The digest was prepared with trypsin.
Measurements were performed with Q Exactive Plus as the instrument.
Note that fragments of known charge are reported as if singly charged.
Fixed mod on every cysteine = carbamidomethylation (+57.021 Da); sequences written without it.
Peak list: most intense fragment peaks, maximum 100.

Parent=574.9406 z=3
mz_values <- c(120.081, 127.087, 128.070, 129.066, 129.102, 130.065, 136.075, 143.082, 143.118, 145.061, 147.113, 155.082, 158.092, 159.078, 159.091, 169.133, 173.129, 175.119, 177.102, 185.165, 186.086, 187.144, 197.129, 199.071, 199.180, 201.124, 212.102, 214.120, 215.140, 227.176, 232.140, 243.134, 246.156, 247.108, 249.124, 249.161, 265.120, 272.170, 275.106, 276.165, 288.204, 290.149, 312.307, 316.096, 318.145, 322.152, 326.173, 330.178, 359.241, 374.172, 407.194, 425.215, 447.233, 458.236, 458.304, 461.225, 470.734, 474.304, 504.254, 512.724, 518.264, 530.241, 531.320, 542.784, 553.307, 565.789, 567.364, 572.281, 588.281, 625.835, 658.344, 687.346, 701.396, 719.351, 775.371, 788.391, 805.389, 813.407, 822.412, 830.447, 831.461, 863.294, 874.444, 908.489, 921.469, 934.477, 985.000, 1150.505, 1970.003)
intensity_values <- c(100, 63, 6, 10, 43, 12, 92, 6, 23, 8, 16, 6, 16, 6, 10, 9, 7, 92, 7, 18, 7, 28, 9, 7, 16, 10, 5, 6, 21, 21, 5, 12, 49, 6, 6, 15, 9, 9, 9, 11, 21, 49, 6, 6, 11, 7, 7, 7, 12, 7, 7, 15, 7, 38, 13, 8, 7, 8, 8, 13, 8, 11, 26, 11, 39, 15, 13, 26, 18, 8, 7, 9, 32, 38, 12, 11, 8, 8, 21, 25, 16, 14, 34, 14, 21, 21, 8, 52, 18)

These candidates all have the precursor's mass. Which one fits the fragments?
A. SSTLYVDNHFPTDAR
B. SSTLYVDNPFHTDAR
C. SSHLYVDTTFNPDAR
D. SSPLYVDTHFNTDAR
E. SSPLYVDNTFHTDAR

(C)
Ion types: b and y; matched: 2 for A, 2 for B, 9 for C, 3 for D and 3 for E.

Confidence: 0.99
Peak identities: 120.08 -> Imm-F, 136.08 -> Imm-Y, 158.09 -> y1-NH3, 175.12 -> y1, 246.16 -> y2, 425.22 -> b4, 458.24 -> y4, 461.23 -> y8^2, 572.28 -> y5, 588.28 -> b5, 687.35 -> b6, 719.35 -> y6